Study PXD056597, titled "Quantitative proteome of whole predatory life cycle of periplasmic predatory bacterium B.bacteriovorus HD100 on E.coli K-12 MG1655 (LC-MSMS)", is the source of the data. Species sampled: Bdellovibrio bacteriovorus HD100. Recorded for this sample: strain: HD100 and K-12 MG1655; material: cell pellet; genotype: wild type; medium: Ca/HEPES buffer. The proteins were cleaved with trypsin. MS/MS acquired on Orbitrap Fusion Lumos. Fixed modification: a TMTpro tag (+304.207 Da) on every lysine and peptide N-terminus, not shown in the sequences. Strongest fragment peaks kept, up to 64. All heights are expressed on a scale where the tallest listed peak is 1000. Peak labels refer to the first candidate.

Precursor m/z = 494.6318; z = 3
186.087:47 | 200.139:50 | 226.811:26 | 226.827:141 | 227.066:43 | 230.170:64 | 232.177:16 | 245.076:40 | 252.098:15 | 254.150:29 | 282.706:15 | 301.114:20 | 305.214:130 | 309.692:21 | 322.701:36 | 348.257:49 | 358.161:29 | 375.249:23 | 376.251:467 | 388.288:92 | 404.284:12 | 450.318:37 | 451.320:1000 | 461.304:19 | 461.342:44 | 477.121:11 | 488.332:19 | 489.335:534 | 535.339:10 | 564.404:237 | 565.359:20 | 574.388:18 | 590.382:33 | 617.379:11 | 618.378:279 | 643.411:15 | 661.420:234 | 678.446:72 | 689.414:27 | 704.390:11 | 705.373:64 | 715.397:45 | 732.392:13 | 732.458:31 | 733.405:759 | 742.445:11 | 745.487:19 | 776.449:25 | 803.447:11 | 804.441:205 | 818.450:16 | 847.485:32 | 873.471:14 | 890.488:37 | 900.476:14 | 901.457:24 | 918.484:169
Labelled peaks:
int AN: 186.09
int ED-18: 227.07
int ED: 245.08
y2^2: 282.71
int DAN: 301.11
intact tag: 305.21
a1: 348.26
int LED: 358.16
y4^2: 375.25
b1: 376.25
y1: 451.32
a2: 461.34
b2: 489.34
y2: 564.40
a3: 590.38
b3: 618.38
y3-17: 661.42
y3: 678.45
b4-18: 715.40
y4-17: 732.46
b4: 733.41
a5: 776.45
b5: 804.44
y5-17: 847.49
a6: 890.49
b6-18: 900.48
b6-17: 901.46
b6: 918.48
What it could be: {"ALEDANLK": "99%"}
Explained intensity: 85%
Bond coverage: 7 of 7
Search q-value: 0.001
Protein match: Beta-ketoacyl-[acyl-carrier-protein] synthase III (fabH, A0A150WE27)
Residues: 66-73
Neutral mass: 1480.874 Da